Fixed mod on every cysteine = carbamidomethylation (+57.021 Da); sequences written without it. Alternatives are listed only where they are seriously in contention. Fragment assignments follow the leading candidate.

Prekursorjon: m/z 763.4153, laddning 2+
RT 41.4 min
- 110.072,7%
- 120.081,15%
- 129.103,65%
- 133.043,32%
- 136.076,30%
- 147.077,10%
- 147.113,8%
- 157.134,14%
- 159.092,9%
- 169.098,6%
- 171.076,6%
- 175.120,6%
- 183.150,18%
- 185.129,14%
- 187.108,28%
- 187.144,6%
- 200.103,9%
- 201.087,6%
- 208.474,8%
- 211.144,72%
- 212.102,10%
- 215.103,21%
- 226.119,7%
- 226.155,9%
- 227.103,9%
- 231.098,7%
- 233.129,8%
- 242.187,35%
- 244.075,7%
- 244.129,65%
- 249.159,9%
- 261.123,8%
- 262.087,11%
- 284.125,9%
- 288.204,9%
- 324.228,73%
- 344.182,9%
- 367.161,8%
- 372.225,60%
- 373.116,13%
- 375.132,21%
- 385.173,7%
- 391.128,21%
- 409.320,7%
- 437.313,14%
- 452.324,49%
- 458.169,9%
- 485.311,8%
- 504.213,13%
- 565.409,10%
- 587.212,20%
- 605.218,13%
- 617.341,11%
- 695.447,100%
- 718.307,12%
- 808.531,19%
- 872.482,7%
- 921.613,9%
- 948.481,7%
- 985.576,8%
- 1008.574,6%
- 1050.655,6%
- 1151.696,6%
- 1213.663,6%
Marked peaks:
- immonium C(cam), 133.043
- y1+, 147.077
- a2+, 187.108
- b2+, 215.103
- y2-H2O+, 226.119
- y2-NH3+, 227.103
- y2+, 244.129
- internal LLP, 324.228
- internal TEL, 344.182
- y3+, 372.225
- internal CTE-H2O, 373.116
- b3+, 375.132
- internal CTE, 391.128
- internal LLPL, 437.313
- internal PLIK, 452.324
- b4-H2O+, 458.169
- y4+, 485.311
- internal CTEL, 504.213
- b5-H2O+, 587.212
- b5+, 605.218
- y6+, 695.447
- b6+, 718.307
- y7+, 808.531
- y8+, 921.613
- y9+, 1050.655
- y10+, 1151.696
Possible peptides: {"DVCTELLPLIKPQ": "99%"}
Molecular formula: C68H116N16O21S
Calculated mass: 1524.8222 Da
Precursor error: -4.0 ppm
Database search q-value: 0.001
Source protein: Carbonyl reductase [NADPH] 1 (CBR1, P16152)
Neutral mass: 1524.816 Da
Residues the ladder does not order: D1-V2, P8-L9

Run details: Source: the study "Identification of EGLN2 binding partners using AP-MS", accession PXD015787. The sample material stems from Homo sapiens. Experimental condition: material: cell lysate GST pull-down; extract: GST affinity purification, tryptic peptides. The digest was prepared with trypsin. Instrument: Q Exactive (fragmentation by HCD).